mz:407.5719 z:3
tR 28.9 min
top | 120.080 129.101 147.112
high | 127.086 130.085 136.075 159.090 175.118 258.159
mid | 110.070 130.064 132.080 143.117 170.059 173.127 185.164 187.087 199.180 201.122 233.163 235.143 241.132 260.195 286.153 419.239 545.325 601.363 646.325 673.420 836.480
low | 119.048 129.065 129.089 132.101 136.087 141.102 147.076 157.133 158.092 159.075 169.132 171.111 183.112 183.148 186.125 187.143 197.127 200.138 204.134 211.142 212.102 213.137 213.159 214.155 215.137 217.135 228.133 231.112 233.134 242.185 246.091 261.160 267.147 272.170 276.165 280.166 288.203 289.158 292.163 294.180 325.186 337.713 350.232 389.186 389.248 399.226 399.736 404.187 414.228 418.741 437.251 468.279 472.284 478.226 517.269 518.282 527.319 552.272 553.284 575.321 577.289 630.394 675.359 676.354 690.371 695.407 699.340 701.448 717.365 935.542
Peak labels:
y1-H2O 129.101
y1-NH3 130.085
imm. Y 136.075
y1 147.112
imm. W 159.090
y2-H2O 242.185
a2 258.159
y2 260.195
b2 286.153
int(KGEV) 414.228
y7 2+ 418.741
y8 2+ 468.279
int(YKGE) 478.226
y5-H2O 527.319
y5 545.325
y6 673.420
y7 836.480
y8 935.542
Plausible peptides: {"VWVYKGEVLK": "almost certain"}
Chemical formula: C60H93N13O14 | Calculated mass: 1219.6965 Da | Precursor mass error: -2.1 ppm | Cleavages seen: 6 of 9 | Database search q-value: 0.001 | Precursor neutral mass: 1219.694 Da | Order taken from the database: V1-W2, G6-V8

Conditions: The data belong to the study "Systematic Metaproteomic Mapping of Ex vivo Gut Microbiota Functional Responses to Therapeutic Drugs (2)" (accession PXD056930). Sample details: organism: human gut metagenome; material: feces (ex vivo cultured gut microbiota). Proteins were proteolysed with trypsin. Instrument: Orbitrap Exploris 480, HCD.